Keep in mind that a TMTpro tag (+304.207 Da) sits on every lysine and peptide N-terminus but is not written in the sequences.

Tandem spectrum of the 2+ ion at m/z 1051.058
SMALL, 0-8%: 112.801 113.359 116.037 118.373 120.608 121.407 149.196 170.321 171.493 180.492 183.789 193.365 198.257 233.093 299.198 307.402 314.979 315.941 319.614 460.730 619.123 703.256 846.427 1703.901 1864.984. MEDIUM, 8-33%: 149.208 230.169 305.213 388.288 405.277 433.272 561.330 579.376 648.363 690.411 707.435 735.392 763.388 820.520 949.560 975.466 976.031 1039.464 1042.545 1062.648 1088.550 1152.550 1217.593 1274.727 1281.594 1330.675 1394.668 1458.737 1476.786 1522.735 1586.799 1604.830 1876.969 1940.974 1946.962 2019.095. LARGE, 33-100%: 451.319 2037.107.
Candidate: QQSDM[+15.9949]ELEIQQK
How sure: 99%
PTMs: oxidation on M5
Explained intensity: 61%
Cleavages seen: 10 of 11
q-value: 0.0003
Measured neutral mass: 2100.101 Da
Residues whose order the peaks leave open: M5-E6
What each peak is: y1 at 451.32 | y3 at 707.44 | b4 at 763.39 | b1 at 433.27 | y2 at 579.38 | y4 at 820.52 | b8-CH4SO at 1217.59 | b6-CH4SO at 975.47 | b7-CH4SO at 1088.55 | b9-CH4SO at 1330.68 | y8-CH4SO at 1274.73 | y5 at 949.56 | b8 at 1281.59 | b2 at 561.33 | whole tag at 305.21 | y3-NH3 at 690.41 | p-NH3(2+) at 1042.55 | b3 at 648.36 | b11-CH4SO at 1586.80 | y6 at 1062.65 | y10-CH4SO at 1476.79 | b9 at 1394.67 | b6 at 1039.46 | b7 at 1152.55 | a4 at 735.39 | a1 at 405.28 | b10 at 1522.74 | b10-CH4SO at 1458.74 | b5-CH4SO at 846.43

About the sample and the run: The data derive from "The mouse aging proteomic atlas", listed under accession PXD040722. This one is from Mus musculus. Sample conditions: strain: C57BL/6J; genotype: wild type; mixed in run: ages 6, 15, 24 and 30 months. Enzyme used for proteolysis: trypsin. Instrument = Orbitrap Fusion Lumos.